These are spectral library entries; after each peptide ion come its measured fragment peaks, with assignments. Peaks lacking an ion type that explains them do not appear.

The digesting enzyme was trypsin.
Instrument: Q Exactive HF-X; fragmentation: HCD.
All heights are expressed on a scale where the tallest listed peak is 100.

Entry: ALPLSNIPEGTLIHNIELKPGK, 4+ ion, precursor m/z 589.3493
[110.073, 12] [immonium H]
[129.104, 22] [y1-H2O]
[147.115, 11] [y1]
[157.136, 93] [a2]
[183.151, 39] [int LP-CO]
[185.131, 39] [b2]
[187.147, 25] [int TL-CO]
[199.110, 14] [int PE-CO]
[202.085, 18] [int SN]
[204.137, 7] [y2]
[211.147, 27] [int LP]
[215.142, 9] [int TL]
[227.105, 21] [int PE]
[283.180, 8] [y3-H2O]
[284.127, 6] [int PEG]
[298.180, 16] [int PLS]
[301.191, 83] [y3]
[315.171, 11] [int LSN]
[412.224, 82] [int PLSN]
[518.309, 17] [y9++]
[525.310, 68] [int PLSNI]
[542.375, 9] [y5]
[543.314, 20] [y20++++]
[549.321, 75] [y15+++]
[574.851, 10] [y10++]
[578.337, 8] [b6-H2O]
[596.348, 9] [b6]
[611.344, 8] [int PEGTLI]
[631.394, 7] [y11++]
[671.415, 9] [y6]
[710.429, 41] [y13++]
[724.088, 14] [y20+++]
[765.944, 12] [y14-H2O++]
[774.951, 27] [y14++]
[784.505, 9] [y7]
[814.475, 14] [y15-H2O++]
[814.969, 15] [y15-NH3++]
[823.478, 100] [y15++]
[898.546, 13] [y8]
[980.561, 11] [y18++]
[1035.608, 19] [y9]
Probability: 99%